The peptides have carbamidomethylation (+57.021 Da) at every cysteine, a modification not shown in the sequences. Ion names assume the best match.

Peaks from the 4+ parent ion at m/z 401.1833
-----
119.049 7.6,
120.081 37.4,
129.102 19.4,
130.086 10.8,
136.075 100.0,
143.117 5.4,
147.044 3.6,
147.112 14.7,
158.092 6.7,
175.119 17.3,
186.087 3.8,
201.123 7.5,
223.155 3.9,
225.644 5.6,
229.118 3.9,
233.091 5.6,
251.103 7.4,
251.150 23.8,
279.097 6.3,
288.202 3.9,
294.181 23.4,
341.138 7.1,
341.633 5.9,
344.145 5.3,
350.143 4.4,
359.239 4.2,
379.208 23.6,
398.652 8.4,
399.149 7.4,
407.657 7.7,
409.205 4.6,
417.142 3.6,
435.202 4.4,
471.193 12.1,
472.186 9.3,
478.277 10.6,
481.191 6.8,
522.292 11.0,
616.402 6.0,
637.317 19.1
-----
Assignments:
147.112,y1 +K
407.657,y7²⁺
481.191,y8²⁺ +F
251.150,b2 +LH
379.208,b3 +Q
478.277,b4 +V
471.193,b7²⁺ +YFD[Cation:Ca]
129.102,y1-H2O
130.086,y1-NH3
398.652,y7-H2O²⁺
472.186,y8-H2O²⁺
223.155,a2
120.081,imm F
136.075,imm Y
Likeliest peptide: LHQVYFDAPSCVK with a calcium ion in place of two protons (+37.947 Da); the site is not settled
Match probability: 0.90

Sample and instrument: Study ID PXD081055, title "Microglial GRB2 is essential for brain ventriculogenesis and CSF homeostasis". Sample organism: Mus musculus. Conditions of this sample: material: whole brain; genotype: microglia-specific Grb2 knockout (Cx3cr1-Cre Grb2 fl/fl); health: hydrocephalus. Protein digestion was performed with trypsin. The instrument was Q Exactive Plus, and the fragmentation method was HCD.